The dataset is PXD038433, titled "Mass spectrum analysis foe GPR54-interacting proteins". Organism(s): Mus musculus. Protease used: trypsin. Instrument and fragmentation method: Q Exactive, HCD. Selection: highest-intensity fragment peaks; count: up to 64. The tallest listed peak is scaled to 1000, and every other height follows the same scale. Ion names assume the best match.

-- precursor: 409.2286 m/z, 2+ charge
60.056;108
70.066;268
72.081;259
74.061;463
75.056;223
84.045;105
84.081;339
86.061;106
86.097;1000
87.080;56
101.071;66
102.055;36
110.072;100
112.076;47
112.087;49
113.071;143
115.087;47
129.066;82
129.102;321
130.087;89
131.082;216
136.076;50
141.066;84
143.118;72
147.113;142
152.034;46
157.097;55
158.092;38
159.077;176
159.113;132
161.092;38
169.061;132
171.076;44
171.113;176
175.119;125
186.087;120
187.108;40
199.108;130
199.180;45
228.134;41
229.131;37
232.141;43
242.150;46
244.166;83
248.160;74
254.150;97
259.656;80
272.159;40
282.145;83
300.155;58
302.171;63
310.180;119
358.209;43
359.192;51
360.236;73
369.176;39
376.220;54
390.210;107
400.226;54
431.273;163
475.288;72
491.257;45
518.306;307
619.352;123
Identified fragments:
  86.097 L/I immonium
  74.061 T immonium
  84.081 K-NH3 immonium
  129.102 y1-H2O
  518.306 y5
  171.113 a2
  431.273 y4
  147.113 y1
  199.108 b2
  619.352 y6
  310.180 y6 2+
  130.087 y1-NH3
  282.145 b3-H2O
  259.656 y5 2+
  360.236 y3
  302.171 internal LTS
  300.155 b3
  400.226 prec-H2O 2+
  112.087 R-NH3 immonium
  358.209 y7-NH3 2+
  272.159 a3
  369.176 b4-H2O
Hits:
#1 (fo)-GLTSAGRK (confidence 85%)
Theoretical neutral mass: 816.4454 Da
Precursor error: -3.3 ppm
Explained intensity: 51%
From protein: Large ribosomal subunit protein eL15 (Rpl15, Q9CZM2)
Protein positions: 163-170
Protein's organism: Mus musculus
Stretches of unproven order: G1-L2, G6-R7